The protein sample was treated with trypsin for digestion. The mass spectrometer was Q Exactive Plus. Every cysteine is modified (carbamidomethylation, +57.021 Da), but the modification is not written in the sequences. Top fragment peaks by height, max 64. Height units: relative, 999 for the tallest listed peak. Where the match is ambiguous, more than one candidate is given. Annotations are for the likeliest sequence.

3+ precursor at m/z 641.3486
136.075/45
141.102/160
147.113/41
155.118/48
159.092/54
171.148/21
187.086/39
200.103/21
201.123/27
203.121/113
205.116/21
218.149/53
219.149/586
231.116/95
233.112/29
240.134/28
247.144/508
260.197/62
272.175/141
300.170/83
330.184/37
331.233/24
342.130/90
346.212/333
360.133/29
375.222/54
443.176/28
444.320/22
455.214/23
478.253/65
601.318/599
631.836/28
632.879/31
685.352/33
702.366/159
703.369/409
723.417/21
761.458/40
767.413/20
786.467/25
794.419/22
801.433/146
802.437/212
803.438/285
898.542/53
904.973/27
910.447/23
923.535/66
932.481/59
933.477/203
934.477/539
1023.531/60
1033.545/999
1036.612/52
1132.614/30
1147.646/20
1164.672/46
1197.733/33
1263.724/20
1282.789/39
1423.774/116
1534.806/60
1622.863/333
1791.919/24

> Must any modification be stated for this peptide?
No, nothing to report.

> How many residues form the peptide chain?
Peptide length = 16 residues.

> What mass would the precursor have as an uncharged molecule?
The neutral mass is 1921.024 Da, from (m/z − 1.00728) × 3.

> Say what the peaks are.
- y1, 147.113
- y2, 218.149
- y3, 331.233
- y4, 444.320
- y7, 786.467
- y8, 923.535
- y9, 1036.612
- y10, 1164.672
- y11, 1263.724
- y12, 1423.774
- y14, 1622.863
- y15++, 904.973
- b2, 300.170
- y2-NH3, 201.123
- y10-NH3, 1147.646
- y13-NH3, 1534.806
- y13-H2O++, 767.413
- y15-NH3, 1791.919
- a2, 272.175
- immonium W, 159.092

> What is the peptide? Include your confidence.
LWAQCVQLHNDILLAK
Probability correct: 0.99

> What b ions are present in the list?
b2.

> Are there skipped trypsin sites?
The peptide contains none.

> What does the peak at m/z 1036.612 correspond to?
Ion: y9. m/z: 1036.612. Corresponds to the last 9 residues (LHNDILLAK), charge 1+.

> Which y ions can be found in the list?
y1, y2, y3, y4, y7, y8, y9, y10, y11, y12, y14 and y15.